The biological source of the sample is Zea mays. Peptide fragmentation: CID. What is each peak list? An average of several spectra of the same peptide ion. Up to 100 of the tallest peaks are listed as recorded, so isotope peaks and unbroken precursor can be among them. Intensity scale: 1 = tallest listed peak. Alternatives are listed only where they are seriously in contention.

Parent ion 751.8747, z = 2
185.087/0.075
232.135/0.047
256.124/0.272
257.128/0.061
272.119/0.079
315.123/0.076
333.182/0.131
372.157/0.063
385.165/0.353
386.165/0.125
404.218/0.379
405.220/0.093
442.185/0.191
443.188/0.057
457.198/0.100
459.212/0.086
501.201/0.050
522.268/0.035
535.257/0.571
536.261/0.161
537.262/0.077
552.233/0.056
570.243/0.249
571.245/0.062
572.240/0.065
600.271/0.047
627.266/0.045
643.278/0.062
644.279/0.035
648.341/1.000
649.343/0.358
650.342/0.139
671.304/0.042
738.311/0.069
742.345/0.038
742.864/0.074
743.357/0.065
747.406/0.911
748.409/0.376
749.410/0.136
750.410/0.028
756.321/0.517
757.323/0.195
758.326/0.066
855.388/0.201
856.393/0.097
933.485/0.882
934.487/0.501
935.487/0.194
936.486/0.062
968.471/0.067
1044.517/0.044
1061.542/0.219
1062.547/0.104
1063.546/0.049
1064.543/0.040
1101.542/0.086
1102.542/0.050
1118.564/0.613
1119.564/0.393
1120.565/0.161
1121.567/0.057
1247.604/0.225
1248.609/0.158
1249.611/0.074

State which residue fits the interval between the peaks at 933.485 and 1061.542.
A gap of 128.057 fits glutamine (Q), residue mass 128.059.

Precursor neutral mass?
Take the m/z, subtract 1.00728, multiply what remains by 2, and you get 1501.735 Da.

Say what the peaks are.
232.135  y2 +GR
333.182  y3 +T
404.218  y4 +A
535.257  y5 +M
648.341  y6 +L
747.406  y7 +V
933.485  y8 +W
1061.542  y9 +Q
1118.564  y10 +G
1247.604  y11 +E
185.087  b2 +[+42.0106]-AA
256.124  b3 +A
385.165  b4 +E
442.185  b5 +G
570.243  b6 +Q
756.321  b7 +W
855.388  b8 +V
968.471  b9 +L
1044.517  y9-NH3
522.268  y9-H2O²⁺
1101.542  y10-NH3
552.233  b6-H2O
738.311  b7-H2O
742.864  precursor-H2O²⁺
272.119  internal AAE
315.123  internal EGQ
372.157  internal GQW
386.165  internal AEGQ
501.201  internal EGQW
257.128  b3 M+1
405.220  y4 M+1
443.188  b5 M+1
536.261  y5 M+1
537.262  y5 M+2
571.245  b6 M+1
649.343  y6 M+1
650.342  y6 M+2
743.357  precursor-H2O²⁺ M+1
748.409  y7 M+1
749.410  y7 M+2
750.410  y7 M+3
757.323  b7 M+1
758.326  b7 M+2
856.393  b8 M+1
934.487  y8 M+1
935.487  y8 M+2
936.486  y8 M+3
1062.547  y9 M+1
1063.546  y9 M+2
1064.543  y9 M+3
1102.542  y10-NH3 M+1
1119.564  y10 M+1
1120.565  y10 M+2
1121.567  y10 M+3
1248.609  y11 M+1
1249.611  y11 M+2

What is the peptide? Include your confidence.
* [+42.0106]-AAAEGQWVLMATGR | confident, 99%

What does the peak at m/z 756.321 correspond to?
m/z 756.321 represents b7, namely the first 7 residues (AAAEGQW), charge 1+.